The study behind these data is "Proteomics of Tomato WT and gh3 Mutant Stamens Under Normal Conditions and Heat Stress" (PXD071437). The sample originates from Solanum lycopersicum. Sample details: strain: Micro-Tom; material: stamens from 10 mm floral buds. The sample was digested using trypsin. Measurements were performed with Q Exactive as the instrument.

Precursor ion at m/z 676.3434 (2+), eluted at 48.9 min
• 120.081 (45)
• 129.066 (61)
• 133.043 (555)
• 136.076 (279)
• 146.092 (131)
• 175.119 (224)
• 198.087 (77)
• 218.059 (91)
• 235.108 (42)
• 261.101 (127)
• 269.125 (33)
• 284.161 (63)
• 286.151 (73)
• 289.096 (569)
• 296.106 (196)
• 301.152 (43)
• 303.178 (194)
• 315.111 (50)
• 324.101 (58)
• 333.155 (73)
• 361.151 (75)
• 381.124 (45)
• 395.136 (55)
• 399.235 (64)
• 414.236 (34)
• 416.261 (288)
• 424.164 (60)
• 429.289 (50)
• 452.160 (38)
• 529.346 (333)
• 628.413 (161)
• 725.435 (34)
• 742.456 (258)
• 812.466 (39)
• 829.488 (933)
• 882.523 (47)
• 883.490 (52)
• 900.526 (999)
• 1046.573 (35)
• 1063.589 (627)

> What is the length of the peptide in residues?
Residue count: 12.

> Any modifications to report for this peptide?
Yes: carbamidomethylation on C3.

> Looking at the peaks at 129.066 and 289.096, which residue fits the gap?
The gap comes to 160.030. The residue that fits is cysteine (C) with carbamidomethylation, residue mass 160.031.

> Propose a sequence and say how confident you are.
AGC[+57.0215]YASNVIIQR
Conf.: very strong, 99%

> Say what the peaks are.
| m/z | ion |
|---|---|
| 175.119 | y1 |
| 303.178 | y2 |
| 416.261 | y3 |
| 529.346 | y4 |
| 628.413 | y5 |
| 742.456 | y6 |
| 829.488 | y7 |
| 900.526 | y8 |
| 1063.589 | y9 |
| 129.066 | b2 |
| 289.096 | b3 |
| 452.160 | b4 |
| 286.151 | y2-NH3 |
| 399.235 | y3-NH3 |
| 725.435 | y6-NH3 |
| 812.466 | y7-NH3 |
| 882.523 | y8-H2O |
| 261.101 | a3 |
| 424.164 | a4 |
| 218.059 | internal-GC[+57.0215] |
| 235.108 | internal-YA |
| 296.106 | internal-C[+57.0215]Y-CO |
| 301.152 | internal-SNV |
| 324.101 | internal-C[+57.0215]Y |
| 381.124 | internal-GC[+57.0215]Y |
| 395.136 | internal-C[+57.0215]YA |
| 414.236 | internal-SNVI |
| 133.043 | C(cam) immonium |
| 136.076 | Y immonium |

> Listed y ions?
y1, y2, y3, y4, y5, y6, y7, y8 and y9.

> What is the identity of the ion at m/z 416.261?
The ion observed at m/z 416.261 is y3. It represents the last 3 residues (IQR), charge 1+.

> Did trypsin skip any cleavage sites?
No, none.